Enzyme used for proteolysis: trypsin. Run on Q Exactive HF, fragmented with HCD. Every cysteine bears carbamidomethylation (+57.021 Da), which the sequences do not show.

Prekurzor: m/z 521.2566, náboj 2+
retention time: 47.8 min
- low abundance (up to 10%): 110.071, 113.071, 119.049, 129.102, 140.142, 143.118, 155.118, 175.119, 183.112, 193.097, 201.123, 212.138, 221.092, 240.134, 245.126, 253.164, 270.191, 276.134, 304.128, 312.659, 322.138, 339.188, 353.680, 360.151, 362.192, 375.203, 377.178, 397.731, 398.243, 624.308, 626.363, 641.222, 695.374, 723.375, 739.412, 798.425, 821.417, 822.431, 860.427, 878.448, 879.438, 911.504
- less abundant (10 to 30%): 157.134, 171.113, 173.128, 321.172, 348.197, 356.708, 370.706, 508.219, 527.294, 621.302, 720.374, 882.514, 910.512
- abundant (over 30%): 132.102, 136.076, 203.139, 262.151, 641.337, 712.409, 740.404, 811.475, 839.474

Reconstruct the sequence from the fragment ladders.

For the precursor at m/z 521.2566 in charge state 2+, the neutral mass is 1040.499 Da.

y series from the C-terminal end, starting value H2O + H+ (19.018):
y1 175.119: +156.101 = R
y2 262.151: +87.032 = S
y3 377.178: +115.027 = D
y4 508.219: +131.041 = M
y5 621.302: +113.083 = L/I
y6 720.374: +99.072 = V
y7 821.417: +101.043 = T
y8 878.448: +57.031 = G
Last y ion to whole peptide (MH+): 163.06 = Y

The b ladder begins at 1.007 (a proton) and is read from the N-terminus:
b2 221.092: +220.085 = a gap that could be G + Y
b3 322.138: +101.046 = T

The match is YGTVIMDSR (calculated mass 1040.496 Da). The ladders do not distinguish L from I.

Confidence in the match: almost certain
Ion assignments: 136.076 (immonium Y), 175.119 (y1), 193.097 (a2), 221.092 (b2), 245.126 (y2-NH3), 262.151 (y2), 304.128 (b3-H2O), 322.138 (b3), 360.151 (y3-NH3), 377.178 (y3), 508.219 (y4), 621.302 (y5), 720.374 (y6), 821.417 (y7), 860.427 (y8-H2O), 878.448 (y8)